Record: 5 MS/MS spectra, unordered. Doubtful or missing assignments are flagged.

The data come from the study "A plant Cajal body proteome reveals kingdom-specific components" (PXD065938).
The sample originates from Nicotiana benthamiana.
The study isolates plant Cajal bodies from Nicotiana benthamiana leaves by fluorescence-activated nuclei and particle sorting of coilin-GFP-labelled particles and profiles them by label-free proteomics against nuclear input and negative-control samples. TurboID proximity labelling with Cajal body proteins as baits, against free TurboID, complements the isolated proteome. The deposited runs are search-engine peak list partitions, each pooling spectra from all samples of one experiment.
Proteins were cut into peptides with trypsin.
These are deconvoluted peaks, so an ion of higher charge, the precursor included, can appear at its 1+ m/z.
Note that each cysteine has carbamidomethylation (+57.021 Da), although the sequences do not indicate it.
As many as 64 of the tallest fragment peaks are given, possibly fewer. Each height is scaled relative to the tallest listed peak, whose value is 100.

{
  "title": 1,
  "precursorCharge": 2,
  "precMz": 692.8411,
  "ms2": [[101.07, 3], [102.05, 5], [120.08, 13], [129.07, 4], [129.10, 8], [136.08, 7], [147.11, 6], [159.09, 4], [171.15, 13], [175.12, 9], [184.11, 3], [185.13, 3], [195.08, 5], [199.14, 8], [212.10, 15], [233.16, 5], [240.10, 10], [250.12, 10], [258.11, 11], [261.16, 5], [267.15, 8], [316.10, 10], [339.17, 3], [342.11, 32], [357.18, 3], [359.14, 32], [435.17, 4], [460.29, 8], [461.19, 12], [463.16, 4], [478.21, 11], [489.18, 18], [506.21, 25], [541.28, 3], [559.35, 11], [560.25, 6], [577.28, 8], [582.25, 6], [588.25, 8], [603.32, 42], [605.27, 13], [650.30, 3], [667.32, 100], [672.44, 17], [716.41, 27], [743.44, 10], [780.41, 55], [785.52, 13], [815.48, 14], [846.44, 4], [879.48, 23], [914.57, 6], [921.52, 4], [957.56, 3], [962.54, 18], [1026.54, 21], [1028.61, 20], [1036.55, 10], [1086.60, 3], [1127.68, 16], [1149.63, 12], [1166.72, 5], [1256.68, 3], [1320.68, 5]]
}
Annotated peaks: {"175.12": "y1", "667.32": "y5", "780.41": "y6", "879.48": "y7", "1026.54": "y8", "359.14": "b3", "506.21": "b4", "605.27": "b5", "603.32": "y5-CH4SO", "650.30": "y5-NH3", "716.41": "y6-CH4SO", "815.48": "y7-CH4SO", "962.54": "y8-CH4SO", "342.11": "b3-NH3", "489.18": "b4-NH3", "588.25": "b5-NH3", "478.21": "a4", "577.28": "a5", "101.07": "imm(Q)", "120.08": "imm(F)"}
Best candidate: [+42.0106]-QGMFVIPFM[+15.9949]TR
Match probability: 65%
Runners-up: none found
Observed mass: 1383.668 Da

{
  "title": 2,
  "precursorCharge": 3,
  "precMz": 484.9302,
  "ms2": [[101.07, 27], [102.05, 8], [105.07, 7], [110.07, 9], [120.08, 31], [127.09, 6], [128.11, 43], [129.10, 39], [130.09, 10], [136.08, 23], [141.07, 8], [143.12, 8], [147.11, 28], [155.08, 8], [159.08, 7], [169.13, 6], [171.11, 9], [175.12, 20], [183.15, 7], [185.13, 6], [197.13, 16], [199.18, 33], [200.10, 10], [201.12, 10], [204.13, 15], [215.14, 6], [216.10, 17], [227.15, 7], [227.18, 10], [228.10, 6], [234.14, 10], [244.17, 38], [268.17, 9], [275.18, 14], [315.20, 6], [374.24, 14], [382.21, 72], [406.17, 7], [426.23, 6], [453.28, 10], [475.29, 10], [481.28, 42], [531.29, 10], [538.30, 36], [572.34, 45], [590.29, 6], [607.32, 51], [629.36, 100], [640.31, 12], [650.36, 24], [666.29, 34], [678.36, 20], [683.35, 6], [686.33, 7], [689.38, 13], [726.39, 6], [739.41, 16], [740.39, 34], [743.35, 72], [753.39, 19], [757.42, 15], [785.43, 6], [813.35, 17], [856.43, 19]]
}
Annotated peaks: {"147.11": "y1", "204.13": "y2", "374.24": "y4", "475.29": "y5", "572.34": "y6", "629.36": "y7", "757.42": "y8", "197.13": "b2", "268.17": "b3", "382.21": "b4", "481.28": "b5", "538.30": "b6", "129.10": "y1-H2O", "130.09": "y1-NH3", "739.41": "y8-H2O", "740.39": "y8-NH3", "607.32": "b7-H2O", "678.36": "b8-H2O", "169.13": "a2", "453.28": "a5", "127.09": "internal GP-CO", "141.07": "internal SA-H2O", "143.12": "internal GL-CO", "155.08": "internal GP", "159.08": "internal SA", "171.11": "internal GL", "200.10": "internal AQ", "216.10": "internal GSA", "426.23": "internal PTGLG", "101.07": "imm(Q)"}
Best candidate: [+26.0157]-LGANVGSAQGPTGLGK
Match probability: 90%
Runners-up: none found
Observed mass: 1451.769 Da

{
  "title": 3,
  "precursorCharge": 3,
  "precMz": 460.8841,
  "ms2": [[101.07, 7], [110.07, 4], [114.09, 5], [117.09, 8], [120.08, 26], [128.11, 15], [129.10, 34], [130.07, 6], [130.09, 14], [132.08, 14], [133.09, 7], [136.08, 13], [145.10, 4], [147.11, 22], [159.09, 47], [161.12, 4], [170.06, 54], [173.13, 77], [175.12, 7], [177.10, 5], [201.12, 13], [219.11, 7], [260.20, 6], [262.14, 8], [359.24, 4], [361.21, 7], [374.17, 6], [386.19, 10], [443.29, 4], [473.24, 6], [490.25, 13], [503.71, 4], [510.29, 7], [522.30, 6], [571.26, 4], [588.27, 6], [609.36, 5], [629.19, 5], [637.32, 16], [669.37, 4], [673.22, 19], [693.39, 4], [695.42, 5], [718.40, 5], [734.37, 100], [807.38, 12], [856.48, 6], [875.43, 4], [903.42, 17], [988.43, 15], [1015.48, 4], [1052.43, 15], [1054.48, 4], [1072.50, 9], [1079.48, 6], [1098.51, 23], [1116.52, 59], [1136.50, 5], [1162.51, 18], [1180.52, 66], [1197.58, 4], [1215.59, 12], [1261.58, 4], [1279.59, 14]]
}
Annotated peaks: {"147.11": "y1", "260.20": "y2", "510.29": "y4", "609.36": "y5", "1079.48": "y9", "1180.52": "y10", "1279.59": "y11", "201.12": "b2", "673.22": "b6", "129.10": "y1-H2O", "130.09": "y1-NH3", "1015.48": "y9-CH4SO", "1116.52": "y10-CH4SO", "1162.51": "y10-H2O", "1215.59": "y11-CH4SO", "1261.58": "y11-H2O", "173.13": "a2", "136.08": "imm(Y)"}
Best candidate: TVTAM[+15.9949]DVVYSLK and a calcium ion in place of two protons (+37.947 Da), position not fixed by the fragments
Match probability: 90%
Runners-up: none found
Observed mass: 1379.630 Da

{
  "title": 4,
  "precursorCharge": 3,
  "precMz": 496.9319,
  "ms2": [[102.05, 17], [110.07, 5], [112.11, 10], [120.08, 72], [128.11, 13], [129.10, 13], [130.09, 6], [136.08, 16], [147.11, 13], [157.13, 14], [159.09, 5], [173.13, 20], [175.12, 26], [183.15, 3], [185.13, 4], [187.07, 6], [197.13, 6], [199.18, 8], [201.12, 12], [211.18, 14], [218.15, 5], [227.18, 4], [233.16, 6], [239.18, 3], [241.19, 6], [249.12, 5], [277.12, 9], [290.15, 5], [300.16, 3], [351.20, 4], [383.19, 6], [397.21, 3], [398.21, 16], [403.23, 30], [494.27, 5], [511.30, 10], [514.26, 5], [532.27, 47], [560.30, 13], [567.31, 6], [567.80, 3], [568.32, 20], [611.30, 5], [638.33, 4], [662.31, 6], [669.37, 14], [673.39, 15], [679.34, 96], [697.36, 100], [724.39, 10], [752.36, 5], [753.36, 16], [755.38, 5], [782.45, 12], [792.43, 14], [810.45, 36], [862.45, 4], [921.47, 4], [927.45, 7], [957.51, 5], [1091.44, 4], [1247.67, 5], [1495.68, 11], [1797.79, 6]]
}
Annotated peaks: {"175.12": "y1", "290.15": "y2", "403.23": "y3", "532.27": "y4", "679.34": "y5", "792.43": "y6", "921.47": "y7", "398.21": "b3", "511.30": "b4", "568.32": "b5", "697.36": "b6", "810.45": "b7", "957.51": "b8", "514.26": "y4-H2O", "662.31": "y5-NH3", "494.27": "b4-NH3", "669.37": "a6", "782.45": "a7", "187.07": "internal GE", "249.12": "internal FE-CO", "277.12": "internal FE", "300.16": "internal LGE", "102.05": "imm(E)", "120.08": "imm(F)"}
Best candidate: [+42.0106]-RAQLGEIFELDR
Match probability: 75%
Runners-up: none found
Observed mass: 1487.774 Da

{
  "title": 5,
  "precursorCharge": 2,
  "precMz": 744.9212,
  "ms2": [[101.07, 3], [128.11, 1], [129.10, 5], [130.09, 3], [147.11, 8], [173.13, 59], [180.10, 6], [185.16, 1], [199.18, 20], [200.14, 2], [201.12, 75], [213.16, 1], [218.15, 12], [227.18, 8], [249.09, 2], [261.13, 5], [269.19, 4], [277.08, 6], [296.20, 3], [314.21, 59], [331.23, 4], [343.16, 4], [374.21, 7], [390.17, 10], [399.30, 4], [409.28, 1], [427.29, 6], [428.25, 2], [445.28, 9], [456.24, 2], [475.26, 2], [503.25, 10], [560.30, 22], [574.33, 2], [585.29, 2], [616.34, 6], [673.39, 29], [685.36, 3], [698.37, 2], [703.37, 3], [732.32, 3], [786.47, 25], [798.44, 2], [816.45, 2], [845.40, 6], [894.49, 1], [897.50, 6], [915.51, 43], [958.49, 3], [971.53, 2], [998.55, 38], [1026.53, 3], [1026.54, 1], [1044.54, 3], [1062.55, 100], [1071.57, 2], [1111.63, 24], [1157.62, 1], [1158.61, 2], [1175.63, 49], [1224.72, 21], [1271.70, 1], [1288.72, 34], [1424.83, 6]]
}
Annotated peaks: {"147.11": "y1", "218.15": "y2", "331.23": "y3", "445.28": "y4", "560.30": "y5", "673.39": "y6", "786.47": "y7", "915.51": "y8", "1062.55": "y9", "1175.63": "y10", "1288.72": "y11", "201.12": "b2", "314.21": "b3", "427.29": "b4", "574.33": "b5", "703.37": "b6", "816.45": "b7", "1158.61": "b10", "1271.70": "b11", "129.10": "y1-H2O", "130.09": "y1-NH3", "200.14": "y2-H2O", "428.25": "y4-NH3", "897.50": "y8-H2O", "998.55": "y9-CH4SO", "1044.54": "y9-H2O", "1111.63": "y10-CH4SO", "1157.62": "y10-H2O", "1224.72": "y11-CH4SO", "296.20": "b3-H2O", "409.28": "b4-H2O", "685.36": "b6-H2O", "798.44": "b7-H2O", "173.13": "a2", "399.30": "a4", "185.16": "internal VL-CO", "199.18": "internal LI-CO", "213.16": "internal VL", "227.18": "internal LI", "249.09": "internal M[+15.9949]E-CO", "261.13": "internal IM[+15.9949]", "277.08": "internal M[+15.9949]E", "343.16": "internal IN[+0.9840]N", "374.21": "internal LIM[+15.9949]", "390.17": "internal IM[+15.9949]E", "456.24": "internal LIN[+0.9840]N", "503.25": "internal LIM[+15.9949]E"}
Best candidate: TVLIM[+15.9949]ELIN[+0.9840]NIAK
Match probability: 98%
Runners-up: none found
Observed mass: 1487.828 Da